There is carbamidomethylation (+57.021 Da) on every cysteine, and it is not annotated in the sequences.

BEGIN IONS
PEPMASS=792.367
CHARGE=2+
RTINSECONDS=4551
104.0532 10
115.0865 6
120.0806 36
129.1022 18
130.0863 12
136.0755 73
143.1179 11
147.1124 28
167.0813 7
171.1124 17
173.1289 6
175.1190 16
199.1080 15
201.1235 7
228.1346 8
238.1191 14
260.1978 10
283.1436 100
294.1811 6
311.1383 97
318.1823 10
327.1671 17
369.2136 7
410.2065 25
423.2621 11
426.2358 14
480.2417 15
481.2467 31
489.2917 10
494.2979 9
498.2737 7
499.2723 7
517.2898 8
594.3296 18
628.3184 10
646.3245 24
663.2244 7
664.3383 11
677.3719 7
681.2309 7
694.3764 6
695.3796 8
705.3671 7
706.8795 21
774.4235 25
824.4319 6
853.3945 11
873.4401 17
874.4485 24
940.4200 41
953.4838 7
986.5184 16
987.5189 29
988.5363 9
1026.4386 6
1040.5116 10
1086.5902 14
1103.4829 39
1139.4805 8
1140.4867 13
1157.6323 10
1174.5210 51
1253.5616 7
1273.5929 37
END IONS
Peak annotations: immonium F (120.0806), y1-H2O (129.1022), y1-NH3 (130.0863), immonium Y (136.0755), VA-CO internal (143.1179), y1 (147.1124), VA internal (171.1124), y2 (260.1978), a2 (283.1436), b2 (311.1383), FVA internal (318.1823), b3 (410.2065), y3 (423.2621), b4 (481.2467), y4 (494.2979), y7 (853.3945), y8 (940.4200), y9 (1103.4829), y10 (1174.5210), y11 (1273.5929)
Ranking:
#1 YFVAYSEDDAYIK - 99%
Chemical formula: C75H102N14O24
Monoisotopic mass: 1582.7191 Da
Bond coverage: 9 of 12
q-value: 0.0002
Taxon: Marchantia polymorpha
Neutral mass: 1582.719 Da
Order not shown by the fragments: Y1-F2, E7-D9

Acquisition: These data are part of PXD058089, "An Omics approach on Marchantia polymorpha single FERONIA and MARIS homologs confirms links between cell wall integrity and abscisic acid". The biological source of the sample is Marchantia polymorpha. Conditions of this sample: run type: fraction series; material: thallus with rhizoids; pooled conditions: Tak-1, Tak-2, Mpfer-1, Mpmri-1; extract: strong cation exchange fractionation; fraction: SCX fraction 5. The enzyme used for digestion was trypsin. Setup: Q Exactive Plus, HCD.